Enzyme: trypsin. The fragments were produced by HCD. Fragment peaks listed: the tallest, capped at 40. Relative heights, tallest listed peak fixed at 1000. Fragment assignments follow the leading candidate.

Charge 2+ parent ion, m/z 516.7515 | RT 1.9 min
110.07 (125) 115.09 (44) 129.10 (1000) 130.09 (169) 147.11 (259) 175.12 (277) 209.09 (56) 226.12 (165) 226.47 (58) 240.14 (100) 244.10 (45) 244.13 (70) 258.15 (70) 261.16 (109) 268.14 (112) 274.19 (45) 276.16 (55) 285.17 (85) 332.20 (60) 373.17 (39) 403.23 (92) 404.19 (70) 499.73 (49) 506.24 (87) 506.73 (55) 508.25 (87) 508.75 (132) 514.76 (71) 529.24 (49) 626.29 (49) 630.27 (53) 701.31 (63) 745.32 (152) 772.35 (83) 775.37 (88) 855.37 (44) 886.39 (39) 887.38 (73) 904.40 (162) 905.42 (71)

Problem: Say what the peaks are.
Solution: y1 = 147.11 | y2 = 261.16 | y3 = 332.20 | y4 = 403.23 | y7 = 775.37 | y8 = 904.40 | b2 = 258.15 | b3 = 373.17 | b5 = 630.27 | b6 = 701.31 | b7 = 772.35 | b8 = 886.39 | y1-H2O = 129.10 | y1-NH3 = 130.09 | y2-NH3 = 244.13 | y8-NH3 = 887.38 | b2-H2O = 240.14

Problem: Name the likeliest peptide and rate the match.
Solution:
* KEDQEAANK, 0.99

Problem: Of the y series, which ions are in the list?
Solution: y1, y2, y3, y4, y7 and y8.

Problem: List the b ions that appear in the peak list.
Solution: b2, b3, b5, b6, b7 and b8.

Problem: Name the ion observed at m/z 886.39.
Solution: The peak at m/z 886.39 is b8: the first 8 residues (KEDQEAAN), charge 1+.